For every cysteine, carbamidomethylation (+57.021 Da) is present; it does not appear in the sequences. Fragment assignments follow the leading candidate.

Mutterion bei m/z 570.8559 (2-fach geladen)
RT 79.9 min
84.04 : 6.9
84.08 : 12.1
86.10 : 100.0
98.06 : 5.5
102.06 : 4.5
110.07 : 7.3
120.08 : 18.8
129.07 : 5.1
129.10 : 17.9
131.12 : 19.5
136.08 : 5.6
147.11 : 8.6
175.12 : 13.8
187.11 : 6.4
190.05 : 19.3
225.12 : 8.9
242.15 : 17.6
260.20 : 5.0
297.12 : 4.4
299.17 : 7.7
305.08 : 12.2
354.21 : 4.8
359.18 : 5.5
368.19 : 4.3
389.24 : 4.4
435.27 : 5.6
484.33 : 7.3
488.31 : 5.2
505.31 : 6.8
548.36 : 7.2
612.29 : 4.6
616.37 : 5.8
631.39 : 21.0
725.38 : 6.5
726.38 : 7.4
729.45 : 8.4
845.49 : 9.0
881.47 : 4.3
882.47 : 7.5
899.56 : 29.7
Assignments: 86.10 [L/I immonium]; 899.56 [y8]; 129.10 [y1-H2O]; 242.15 [b2]; 84.08 [K-NH3 immonium]; 225.12 [b2-NH3]; 147.11 [y1]; 729.45 [y6]; 299.17 [b3]; 84.04 [E-H2O immonium]; 505.31 [y9-H2O++]; 616.37 [y5]; 488.31 [y4]; 260.20 [y2]; 102.06 [E immonium]; 389.24 [y3]
Match: LQGLLQVELK (confident, 99%)
Modifications: none | Formula: C52H93N13O15 | Mass error: +5.1 ppm | Bond coverage: 8 of 9 | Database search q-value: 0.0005 | Protein: tRNA-uridine aminocarboxypropyltransferase 1 (DTWD1, Q8N5C7) | Position in protein: 221-230 | Taxon: Homo sapiens | Neutral mass: 1139.697 Da | Order taken from the database: L1-Q2

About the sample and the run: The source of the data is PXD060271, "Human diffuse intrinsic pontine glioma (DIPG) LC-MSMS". The biological source of the sample is Homo sapiens. Sample conditions: material: cells; extract: anti-Flag immunoprecipitation. Proteolysis was carried out with trypsin. Spectra were recorded on Q Exactive HF using HCD fragmentation.